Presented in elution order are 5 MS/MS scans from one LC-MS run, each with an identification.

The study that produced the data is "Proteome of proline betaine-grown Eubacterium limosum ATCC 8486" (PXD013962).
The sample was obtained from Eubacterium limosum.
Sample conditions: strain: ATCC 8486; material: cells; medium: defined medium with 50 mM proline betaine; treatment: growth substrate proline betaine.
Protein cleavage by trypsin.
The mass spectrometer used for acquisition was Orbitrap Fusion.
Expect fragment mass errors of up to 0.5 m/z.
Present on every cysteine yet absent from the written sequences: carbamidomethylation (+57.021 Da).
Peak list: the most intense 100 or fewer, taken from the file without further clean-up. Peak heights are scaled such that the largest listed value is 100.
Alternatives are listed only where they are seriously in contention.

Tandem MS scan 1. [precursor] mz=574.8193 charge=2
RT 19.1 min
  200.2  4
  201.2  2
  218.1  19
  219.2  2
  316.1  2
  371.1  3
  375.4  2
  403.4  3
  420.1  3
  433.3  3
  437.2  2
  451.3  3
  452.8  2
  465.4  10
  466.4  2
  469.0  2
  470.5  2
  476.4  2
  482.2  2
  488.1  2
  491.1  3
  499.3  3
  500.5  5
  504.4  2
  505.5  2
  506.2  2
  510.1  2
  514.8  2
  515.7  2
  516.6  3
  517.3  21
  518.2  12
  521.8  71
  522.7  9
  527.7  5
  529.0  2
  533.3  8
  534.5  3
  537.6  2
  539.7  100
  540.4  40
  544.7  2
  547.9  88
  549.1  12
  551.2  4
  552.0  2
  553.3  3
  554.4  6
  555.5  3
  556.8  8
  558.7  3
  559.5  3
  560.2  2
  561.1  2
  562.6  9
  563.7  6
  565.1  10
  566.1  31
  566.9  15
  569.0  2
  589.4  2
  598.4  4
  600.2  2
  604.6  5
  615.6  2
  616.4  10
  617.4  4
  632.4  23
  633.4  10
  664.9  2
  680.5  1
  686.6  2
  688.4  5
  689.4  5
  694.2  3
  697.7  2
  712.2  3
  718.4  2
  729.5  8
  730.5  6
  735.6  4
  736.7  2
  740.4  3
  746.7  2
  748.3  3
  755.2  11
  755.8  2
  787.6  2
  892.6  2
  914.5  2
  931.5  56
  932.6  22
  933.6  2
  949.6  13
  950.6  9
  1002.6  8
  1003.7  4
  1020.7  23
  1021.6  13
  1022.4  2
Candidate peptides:
#1 KAGYLVPSDAK - 0.99
Bond coverage: 7 of 10
Fragment assignments: 218.1 y(2) | 499.3 y(5)-H2O | 517.3 y(5) | 533.3 b(5) | 566.1 p-H2O²⁺ | 598.4 y(6)-H2O | 616.4 y(6) | 617.4 y(6) 13C | 632.4 b(6) | 633.4 b(6) 13C | 892.6 y(8) | 914.5 b(9)-NH3 | 931.5 b(9) | 949.6 y(9) | 950.6 y(9) 13C | 1002.6 b(10) | 1020.7 y(10) | 1021.6 y(10) 13C

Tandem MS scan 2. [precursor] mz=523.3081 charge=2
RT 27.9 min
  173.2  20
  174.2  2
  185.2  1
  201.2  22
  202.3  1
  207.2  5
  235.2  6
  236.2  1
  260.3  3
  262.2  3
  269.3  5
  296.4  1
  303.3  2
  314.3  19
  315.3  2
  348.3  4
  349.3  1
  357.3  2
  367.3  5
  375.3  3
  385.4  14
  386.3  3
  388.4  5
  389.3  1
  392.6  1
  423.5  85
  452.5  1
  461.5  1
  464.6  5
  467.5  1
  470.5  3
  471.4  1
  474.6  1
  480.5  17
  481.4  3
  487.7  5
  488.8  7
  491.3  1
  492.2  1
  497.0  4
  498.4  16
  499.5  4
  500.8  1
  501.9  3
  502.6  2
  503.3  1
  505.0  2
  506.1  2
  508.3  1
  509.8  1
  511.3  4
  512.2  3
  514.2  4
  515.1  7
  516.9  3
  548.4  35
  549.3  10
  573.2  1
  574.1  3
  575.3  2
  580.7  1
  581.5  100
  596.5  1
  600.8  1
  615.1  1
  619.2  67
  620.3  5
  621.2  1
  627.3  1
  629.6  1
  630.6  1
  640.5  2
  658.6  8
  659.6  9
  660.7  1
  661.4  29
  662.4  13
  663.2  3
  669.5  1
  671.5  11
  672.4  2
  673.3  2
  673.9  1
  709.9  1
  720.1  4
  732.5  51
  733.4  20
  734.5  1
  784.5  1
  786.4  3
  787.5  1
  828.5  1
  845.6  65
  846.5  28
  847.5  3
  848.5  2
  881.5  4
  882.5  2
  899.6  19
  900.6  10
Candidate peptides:
#1 SIIALCQLK - 0.99
Bond coverage: 7 of 8
Fragment assignments: 173.2 a(2) | 201.2 b(2) | 260.3 y(2) | 314.3 b(3) | 357.3 a(4) | 367.3 b(4)-H2O | 385.4 b(4) | 386.3 b(4) 13C | 388.4 y(3) | 389.3 y(3) 13C | 423.5 y(7)²⁺ | 498.4 b(5) | 499.5 b(5) 13C | 548.4 y(4) | 549.3 y(4) 13C | 658.6 b(6) | 661.4 y(5) | 662.4 y(5) 13C | 732.5 y(6) | 733.4 y(6) 13C | 786.4 b(7) | 787.5 b(7) 13C | 845.6 y(7) | 846.5 y(7) 13C | 881.5 b(8)-H2O | 899.6 b(8) | 900.6 b(8) 13C

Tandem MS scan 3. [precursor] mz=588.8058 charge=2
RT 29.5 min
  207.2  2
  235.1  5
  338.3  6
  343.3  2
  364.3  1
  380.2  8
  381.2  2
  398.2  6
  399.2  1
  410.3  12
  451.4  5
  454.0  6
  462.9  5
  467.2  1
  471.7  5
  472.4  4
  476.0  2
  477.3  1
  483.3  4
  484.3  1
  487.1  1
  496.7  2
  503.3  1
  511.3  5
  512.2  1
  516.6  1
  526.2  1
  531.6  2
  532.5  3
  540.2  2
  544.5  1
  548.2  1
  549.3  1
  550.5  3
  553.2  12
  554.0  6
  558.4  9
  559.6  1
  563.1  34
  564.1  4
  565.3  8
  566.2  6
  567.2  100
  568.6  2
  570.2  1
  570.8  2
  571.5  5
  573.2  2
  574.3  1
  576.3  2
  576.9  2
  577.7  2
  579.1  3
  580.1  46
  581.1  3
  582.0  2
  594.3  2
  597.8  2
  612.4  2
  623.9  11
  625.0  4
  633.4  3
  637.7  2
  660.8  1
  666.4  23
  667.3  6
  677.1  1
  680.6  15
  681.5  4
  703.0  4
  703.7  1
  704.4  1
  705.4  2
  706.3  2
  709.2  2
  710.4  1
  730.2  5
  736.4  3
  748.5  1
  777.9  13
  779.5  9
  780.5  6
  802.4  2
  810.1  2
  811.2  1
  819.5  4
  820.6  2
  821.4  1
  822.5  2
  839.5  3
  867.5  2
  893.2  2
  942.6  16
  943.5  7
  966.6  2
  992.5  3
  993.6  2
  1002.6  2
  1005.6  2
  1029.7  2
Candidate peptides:
#1 FSYLTNIYR - 0.99
Bond coverage: 6 of 8
Fragment assignments: 207.2 a(2) | 235.1 b(2) | 338.3 y(2) | 380.2 b(3)-H2O | 381.2 b(3)-H2O 13C | 398.2 b(3) | 399.2 b(3) 13C | 451.4 y(3) | 483.3 a(4) | 511.3 b(4) | 512.2 b(4) 13C | 565.3 y(4) | 580.1 p-H2O²⁺ | 594.3 b(5)-H2O | 666.4 y(5) | 667.3 y(5) 13C | 779.5 y(6) | 780.5 y(6) 13C | 839.5 b(7) | 942.6 y(7) | 943.5 y(7) 13C

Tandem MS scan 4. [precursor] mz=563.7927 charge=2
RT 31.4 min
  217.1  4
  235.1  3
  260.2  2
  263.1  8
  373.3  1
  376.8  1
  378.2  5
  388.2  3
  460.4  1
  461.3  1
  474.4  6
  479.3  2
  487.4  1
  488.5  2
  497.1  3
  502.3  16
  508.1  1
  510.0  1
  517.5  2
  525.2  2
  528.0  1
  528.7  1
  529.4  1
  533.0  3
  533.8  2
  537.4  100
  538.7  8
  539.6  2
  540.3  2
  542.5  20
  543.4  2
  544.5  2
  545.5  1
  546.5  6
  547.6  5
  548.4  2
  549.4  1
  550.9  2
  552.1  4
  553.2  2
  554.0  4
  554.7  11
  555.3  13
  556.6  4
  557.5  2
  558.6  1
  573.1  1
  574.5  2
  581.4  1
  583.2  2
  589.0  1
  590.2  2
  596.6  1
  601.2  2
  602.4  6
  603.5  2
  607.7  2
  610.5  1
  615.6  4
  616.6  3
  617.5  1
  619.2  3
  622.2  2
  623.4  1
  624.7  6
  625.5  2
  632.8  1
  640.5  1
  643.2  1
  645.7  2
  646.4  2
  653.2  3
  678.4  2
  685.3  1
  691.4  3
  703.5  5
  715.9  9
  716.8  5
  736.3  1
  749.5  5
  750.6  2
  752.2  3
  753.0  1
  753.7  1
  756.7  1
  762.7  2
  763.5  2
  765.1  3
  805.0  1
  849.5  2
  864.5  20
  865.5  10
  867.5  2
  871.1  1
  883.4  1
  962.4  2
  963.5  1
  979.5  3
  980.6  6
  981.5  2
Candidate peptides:
#1 FDDFQTLLK - 0.99
Bond coverage: 7 of 8
Fragment assignments: 235.1 a(2) | 263.1 b(2) | 378.2 b(3) | 474.4 y(4) | 554.7 p-H2O²⁺ | 602.4 y(5) | 603.5 y(5) 13C | 653.2 b(5) | 749.5 y(6) | 750.6 y(6) 13C | 864.5 y(7) | 865.5 y(7) 13C | 867.5 b(7) | 979.5 y(8) | 980.6 b(8) | 981.5 b(8) 13C

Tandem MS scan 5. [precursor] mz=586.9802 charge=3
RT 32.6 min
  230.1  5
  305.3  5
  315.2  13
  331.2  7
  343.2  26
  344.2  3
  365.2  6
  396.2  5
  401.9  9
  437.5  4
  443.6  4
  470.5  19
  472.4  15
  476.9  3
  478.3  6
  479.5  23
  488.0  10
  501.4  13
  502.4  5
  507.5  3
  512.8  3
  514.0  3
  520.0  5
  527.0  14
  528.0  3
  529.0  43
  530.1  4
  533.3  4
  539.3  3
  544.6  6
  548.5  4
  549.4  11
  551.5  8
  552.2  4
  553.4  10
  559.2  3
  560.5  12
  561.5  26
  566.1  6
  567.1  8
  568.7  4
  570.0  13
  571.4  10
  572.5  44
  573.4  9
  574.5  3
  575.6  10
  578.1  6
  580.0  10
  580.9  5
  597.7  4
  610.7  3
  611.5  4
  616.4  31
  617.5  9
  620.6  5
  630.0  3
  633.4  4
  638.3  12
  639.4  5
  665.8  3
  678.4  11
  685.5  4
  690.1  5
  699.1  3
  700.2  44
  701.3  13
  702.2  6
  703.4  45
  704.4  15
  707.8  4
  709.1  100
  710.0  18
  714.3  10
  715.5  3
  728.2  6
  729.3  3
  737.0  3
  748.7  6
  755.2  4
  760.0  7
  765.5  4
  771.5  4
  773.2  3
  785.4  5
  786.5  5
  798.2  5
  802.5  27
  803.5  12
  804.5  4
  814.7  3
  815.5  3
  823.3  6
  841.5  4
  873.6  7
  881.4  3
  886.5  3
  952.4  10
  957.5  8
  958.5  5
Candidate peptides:
#1 GGDIPVVFTAVSDPVSAK - 0.99
Bond coverage: 12 of 17
Fragment assignments: 230.1 b(3) | 305.3 y(3) | 315.2 a(4) | 343.2 b(4) | 401.9 y(8)²⁺ | 470.5 b(10)-H2O²⁺ | 488.0 y(10)²⁺ | 501.4 y(5) | 502.4 y(5) 13C | 529.0 b(11)²⁺ | 539.3 b(6) | 561.5 y(11)²⁺ | 572.5 b(12)²⁺ | 616.4 y(6) | 617.5 y(6) 13C | 638.3 b(7) | 639.4 b(7) 13C | 678.4 b(14)²⁺ | 700.2 y(14)-H2O²⁺ | 703.4 y(7) | 704.4 y(7) 13C | 709.1 y(14)²⁺ | 765.5 y(15)²⁺ | 802.5 y(8) | 803.5 y(8) 13C | 873.6 y(9) | 886.5 b(9) | 957.5 b(10) | 958.5 b(10) 13C